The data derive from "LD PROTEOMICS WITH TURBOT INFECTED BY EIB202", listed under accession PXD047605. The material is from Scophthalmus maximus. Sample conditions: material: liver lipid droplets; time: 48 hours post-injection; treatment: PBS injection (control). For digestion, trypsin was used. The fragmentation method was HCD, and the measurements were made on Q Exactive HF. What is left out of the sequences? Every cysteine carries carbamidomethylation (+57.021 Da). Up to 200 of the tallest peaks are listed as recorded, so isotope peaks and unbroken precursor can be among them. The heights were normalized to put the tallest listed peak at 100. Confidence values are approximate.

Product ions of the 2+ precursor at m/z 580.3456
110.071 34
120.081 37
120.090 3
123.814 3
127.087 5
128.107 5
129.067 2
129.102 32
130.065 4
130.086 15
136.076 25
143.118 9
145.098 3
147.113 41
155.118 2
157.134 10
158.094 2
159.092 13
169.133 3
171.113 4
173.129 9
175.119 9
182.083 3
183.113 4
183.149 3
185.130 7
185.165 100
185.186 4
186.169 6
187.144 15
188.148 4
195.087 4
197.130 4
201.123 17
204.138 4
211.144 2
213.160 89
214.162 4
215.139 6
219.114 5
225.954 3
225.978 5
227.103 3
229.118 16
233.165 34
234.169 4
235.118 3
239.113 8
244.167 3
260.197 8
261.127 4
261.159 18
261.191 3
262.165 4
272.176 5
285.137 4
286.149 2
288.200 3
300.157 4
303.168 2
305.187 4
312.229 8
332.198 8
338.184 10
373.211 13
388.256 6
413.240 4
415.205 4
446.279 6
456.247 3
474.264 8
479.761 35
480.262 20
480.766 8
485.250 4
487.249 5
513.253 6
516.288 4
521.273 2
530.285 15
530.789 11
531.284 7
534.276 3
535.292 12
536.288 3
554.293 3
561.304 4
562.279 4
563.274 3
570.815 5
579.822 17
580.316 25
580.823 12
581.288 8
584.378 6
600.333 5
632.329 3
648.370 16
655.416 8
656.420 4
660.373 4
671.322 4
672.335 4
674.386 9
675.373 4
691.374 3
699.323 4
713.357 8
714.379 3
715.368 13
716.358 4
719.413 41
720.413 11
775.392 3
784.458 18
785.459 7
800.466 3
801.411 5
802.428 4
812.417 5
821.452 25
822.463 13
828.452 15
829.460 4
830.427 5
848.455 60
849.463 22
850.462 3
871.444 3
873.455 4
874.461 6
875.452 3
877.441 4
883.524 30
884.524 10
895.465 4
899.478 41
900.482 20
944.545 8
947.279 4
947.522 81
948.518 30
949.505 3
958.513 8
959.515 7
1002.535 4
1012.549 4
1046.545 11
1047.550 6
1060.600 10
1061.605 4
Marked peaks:
147.113  y1 +K
260.197  y2 +L
388.256  y4 +GA
535.292  y5 +M[Oxidation]
648.370  y6 +L
719.413  y7 +A
848.455  y8 +E
947.522  y9 +V
474.264  y9(2+)
1060.600  y10 +L
213.160  b2 +VL
312.229  b3 +V
129.102  y1-18
130.086  y1-17
584.378  y6-64
655.416  y7-64
784.458  y8-64
883.524  y9-64
185.165  a2
300.157  int VEA
413.240  int LVEA
186.169  a2+i
214.162  b2+i
656.420  y7-64+i
720.413  y7+i
785.459  y8-64+i
849.463  y8+i
850.462  y8+2i
884.524  y9-64+i
948.518  y9+i
1061.605  y10+i
Ranked matches:
* VLVEALM[Oxidation]GALK	fairly high, 90%
Formula: C52H94N12O15S
Calculated monoisotopic mass: 1158.6682 Da
Error: +7.3 ppm
Matched intensity: 43%
Residues the ladder does not order: G8-A9
Probable co-eluting peptide: VTHFLDWIK/2 at m/z 579.82, with b2 201.123, b3 338.184, y3 446.279, b4 485.250, y4 561.304, y5 674.386, b6 713.357, y6 821.452, y7 958.513